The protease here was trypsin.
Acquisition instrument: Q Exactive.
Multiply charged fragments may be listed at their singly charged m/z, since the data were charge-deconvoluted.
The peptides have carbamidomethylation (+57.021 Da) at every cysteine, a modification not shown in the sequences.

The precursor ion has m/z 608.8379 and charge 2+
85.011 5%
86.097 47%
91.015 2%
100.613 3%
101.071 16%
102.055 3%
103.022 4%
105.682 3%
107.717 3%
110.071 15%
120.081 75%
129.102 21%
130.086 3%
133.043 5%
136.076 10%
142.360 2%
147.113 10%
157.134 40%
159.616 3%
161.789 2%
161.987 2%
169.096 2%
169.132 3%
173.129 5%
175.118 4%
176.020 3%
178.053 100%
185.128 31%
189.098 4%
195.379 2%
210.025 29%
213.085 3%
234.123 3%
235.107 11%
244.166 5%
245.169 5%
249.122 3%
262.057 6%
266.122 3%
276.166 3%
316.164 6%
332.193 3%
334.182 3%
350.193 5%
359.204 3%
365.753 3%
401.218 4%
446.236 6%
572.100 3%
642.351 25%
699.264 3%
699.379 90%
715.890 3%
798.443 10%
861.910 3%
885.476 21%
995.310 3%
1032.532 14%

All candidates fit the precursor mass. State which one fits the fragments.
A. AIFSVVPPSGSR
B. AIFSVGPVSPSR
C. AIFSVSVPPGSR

Choice B (AIFSVGPVSPSR).

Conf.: confident
Peaks accounted for: L/I immonium = 86.097, F immonium = 120.081, a2 = 157.134, y1 = 175.118, b2 = 185.128, int FS = 235.107, b3 = 332.193, y7 2+ = 350.193, y3 = 359.204, b4-H2O = 401.218, y4 = 446.236, y6 = 642.351, y7 = 699.379, y8 = 798.443, y9 = 885.476, y10 = 1032.532